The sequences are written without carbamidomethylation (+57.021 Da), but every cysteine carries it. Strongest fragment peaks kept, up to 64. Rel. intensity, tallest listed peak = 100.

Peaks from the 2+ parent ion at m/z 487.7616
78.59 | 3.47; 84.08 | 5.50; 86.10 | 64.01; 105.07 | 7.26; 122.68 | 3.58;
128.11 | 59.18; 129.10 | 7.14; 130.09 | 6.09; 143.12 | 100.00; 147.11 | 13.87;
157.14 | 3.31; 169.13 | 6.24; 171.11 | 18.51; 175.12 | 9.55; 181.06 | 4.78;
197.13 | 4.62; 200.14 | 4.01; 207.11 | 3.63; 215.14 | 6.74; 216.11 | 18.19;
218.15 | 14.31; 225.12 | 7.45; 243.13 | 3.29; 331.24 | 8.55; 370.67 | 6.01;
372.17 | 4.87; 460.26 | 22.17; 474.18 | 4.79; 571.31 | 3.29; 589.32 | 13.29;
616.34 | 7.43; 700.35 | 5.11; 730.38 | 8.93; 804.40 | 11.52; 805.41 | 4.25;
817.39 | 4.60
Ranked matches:
- GLSQEELAK - 99%
Mods: none; Mass error: +0.6 ppm; Share of listed intensity explained: 63%; Bond coverage: 5 of 8; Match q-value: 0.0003; Source protein: Large ribosomal subunit protein uL29 (rpmC, P0A483); Organism: Streptococcus pneumoniae; Observed mass: 973.509 Da; Residues whose order the peaks leave open: G1-L2, S3-Q4
Peaks accounted for:
* 84.08 = imm. K-NH3
* 86.10 = imm. L/I
* 129.10 = y1-H2O
* 130.09 = y1-NH3
* 143.12 = a2
* 147.11 = y1
* 171.11 = b2
* 200.14 = y2-H2O
* 215.14 = int. EL-CO
* 218.15 = y2
* 225.12 = int. EL-H2O
* 243.13 = int. EL
* 331.24 = y3
* 372.17 = int. EEL
* 474.18 = int. SQEE
* 571.31 = y5-H2O
* 589.32 = y5
* 700.35 = y6-NH3
* 804.40 = y7

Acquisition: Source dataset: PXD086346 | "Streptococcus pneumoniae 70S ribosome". This sample is of Streptococcus pneumoniae TIGR4 origin. Experimental condition: strain: TIGR4; material: purified 70S ribosome; extract: in-gel trypsin digest, three gel slices. For digestion, trypsin was used. Spectra were acquired on Q Exactive HF.